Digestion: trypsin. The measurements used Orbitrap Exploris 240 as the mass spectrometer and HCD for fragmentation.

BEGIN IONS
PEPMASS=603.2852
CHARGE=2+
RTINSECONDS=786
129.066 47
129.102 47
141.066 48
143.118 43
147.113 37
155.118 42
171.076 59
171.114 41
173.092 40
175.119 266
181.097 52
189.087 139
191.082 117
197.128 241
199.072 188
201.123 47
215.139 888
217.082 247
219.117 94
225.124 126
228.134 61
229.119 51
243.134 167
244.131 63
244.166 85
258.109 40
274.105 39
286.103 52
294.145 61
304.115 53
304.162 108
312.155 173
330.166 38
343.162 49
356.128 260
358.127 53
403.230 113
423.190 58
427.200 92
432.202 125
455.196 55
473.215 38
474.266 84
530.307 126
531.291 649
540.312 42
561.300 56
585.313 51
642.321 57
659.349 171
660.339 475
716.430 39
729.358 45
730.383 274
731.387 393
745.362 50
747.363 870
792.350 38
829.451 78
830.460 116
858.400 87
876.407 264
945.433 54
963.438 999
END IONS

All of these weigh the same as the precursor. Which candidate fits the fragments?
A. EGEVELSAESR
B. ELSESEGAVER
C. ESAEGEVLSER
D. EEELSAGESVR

Pick B, ELSESEGAVER.

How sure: confident
Peak labels: 963.438: y9, 215.139: a2, 747.363: y7, 531.291: y5, 175.119: y1, 876.407: y8, 217.082: internal-SE, 199.072: internal-SE-H2O, 312.155: b3-H2O, 243.134: b2, 189.087: internal-SE-CO, 225.124: b2-H2O, 403.230: y3, 304.162: y2, 858.400: y8-H2O, 474.266: y4, 228.134: internal-GAV, 642.321: y6-H2O, 945.433: y9-H2O, 304.115: internal-SES, 286.103: internal-SES-H2O, 229.119: internal-VE, 129.066: internal-GA, 201.123: internal-LS, 729.358: y7-H2O, 143.118: internal-AV-CO, 171.114: internal-AV, 258.109: internal-EGA, 274.105: internal-SEG, 330.166: b3, 473.215: y9-H2O++
Likely co-fragmented peptide: EPM(ox)VAEGQVAR [z=2] - 530.307: y5, 659.349: y6, 730.383: y7, 829.451: y8